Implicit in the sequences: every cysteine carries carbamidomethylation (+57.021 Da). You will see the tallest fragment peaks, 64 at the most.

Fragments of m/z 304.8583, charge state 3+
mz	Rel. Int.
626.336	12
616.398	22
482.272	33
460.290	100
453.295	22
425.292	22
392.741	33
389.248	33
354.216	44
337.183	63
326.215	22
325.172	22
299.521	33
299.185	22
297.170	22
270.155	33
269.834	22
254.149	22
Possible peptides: {"KAPGVANKK": "confident, 98%"}
Formula: C40H73N13O11
Explained intensity: 66%
Bond coverage: 5 of 8
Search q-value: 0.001
Residues the ladder does not order: A2-P3, N7-K9
Fragment matches: 460.290 = y4, 337.183 = b4-NH3, 354.216 = b4, 389.248 = y3, 392.741 = y8 2+, 254.149 = b6-NH3 2+, 299.185 = prec-NH3 3+, 425.292 = a5, 453.295 = b5, 616.398 = y6

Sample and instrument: The proteins had been digested by trypsin.